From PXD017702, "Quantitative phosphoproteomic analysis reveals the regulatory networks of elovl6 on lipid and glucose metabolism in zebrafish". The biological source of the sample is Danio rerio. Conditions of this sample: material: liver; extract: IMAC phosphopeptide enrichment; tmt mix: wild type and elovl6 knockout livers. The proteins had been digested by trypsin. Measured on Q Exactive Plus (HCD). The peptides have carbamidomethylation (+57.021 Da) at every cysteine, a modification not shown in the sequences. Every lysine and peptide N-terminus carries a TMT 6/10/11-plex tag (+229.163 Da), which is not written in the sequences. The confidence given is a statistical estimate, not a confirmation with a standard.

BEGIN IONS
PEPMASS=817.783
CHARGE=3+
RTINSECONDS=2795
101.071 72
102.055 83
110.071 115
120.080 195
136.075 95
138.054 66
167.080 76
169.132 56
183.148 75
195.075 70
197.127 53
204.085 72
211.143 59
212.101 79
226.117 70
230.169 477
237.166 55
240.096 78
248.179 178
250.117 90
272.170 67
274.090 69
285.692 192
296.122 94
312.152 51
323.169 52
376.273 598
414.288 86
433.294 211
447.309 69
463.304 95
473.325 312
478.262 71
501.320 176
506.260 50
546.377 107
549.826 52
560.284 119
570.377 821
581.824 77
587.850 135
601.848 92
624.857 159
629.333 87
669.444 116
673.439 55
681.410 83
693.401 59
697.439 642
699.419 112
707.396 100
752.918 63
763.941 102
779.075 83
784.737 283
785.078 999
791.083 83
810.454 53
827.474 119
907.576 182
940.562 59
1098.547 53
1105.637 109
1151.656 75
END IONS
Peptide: ALSPVPLES(ph)PPNIQEPPK
Match confidence: almost certain, 99%
Modified residues: phosphorylation on S9 | Formula: C103[13C]8H182N23[15N]2O34P | Bond coverage: 12 of 17 | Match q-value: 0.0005 | From protein: Ras GTPase-activating protein-binding protein 2 isoform X1 (g3bp2a, A0AC58J3I1) | Species: Danio rerio | Neutral mass: 2450.327 Da
Marked peaks:
mz,ion
101.071,imm Q
102.055,imm E
169.132,int. PV-CO
183.148,int. PL-CO
197.127,int. PV
211.143,int. PL
212.101,int. PN
230.169,cleaved tag
237.166,y(2)++
285.692,y(3)++
376.273,y(1)
414.288,b(2)
473.325,y(2)
501.320,b(3)
570.377,y(3)
624.857,y(9)++
669.444,a(5)
681.410,y(4)-H2O
697.439,b(5)
699.419,y(4)
810.454,y(5)-NH3
827.474,y(5)
907.576,b(7)
940.562,y(6)
1105.637,b(9)-H3PO4
1151.656,y(8)